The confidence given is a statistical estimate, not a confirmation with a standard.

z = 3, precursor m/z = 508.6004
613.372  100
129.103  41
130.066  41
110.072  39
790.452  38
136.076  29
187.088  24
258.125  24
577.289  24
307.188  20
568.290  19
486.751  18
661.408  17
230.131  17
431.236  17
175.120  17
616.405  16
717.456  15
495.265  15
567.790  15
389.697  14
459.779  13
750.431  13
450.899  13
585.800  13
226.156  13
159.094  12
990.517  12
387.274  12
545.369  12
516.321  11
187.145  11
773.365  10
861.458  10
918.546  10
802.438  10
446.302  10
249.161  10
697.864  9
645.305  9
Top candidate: AWIYEQ(-17.03)HPELVR (low)
Precursor neutral mass: 1522.779 Da
Fragment matches: immonium H = 110.072, immonium Y = 136.076, immonium W = 159.094, y1 = 175.120, a2 = 230.131, b2 = 258.125, y5²⁺ = 307.188, y3 = 387.274, y7²⁺ = 431.236, y8-H2O²⁺ = 486.751, y4 = 516.321, y9-H2O²⁺ = 568.290, y9²⁺ = 577.289, y5 = 613.372, b5-H2O = 645.305, y6 = 750.431, y7 = 861.458

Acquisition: Conditions of this sample: material: cells; genotype: wild type; treatment: electron donor: ethanol; dose: 20 mM; medium: sulfate basal medium with cobalt and vitamin B12; time: mid-exponential phase. For digestion, trypsin was used. Fragment spectra were generated by HCD and measured on Orbitrap Exploris 480.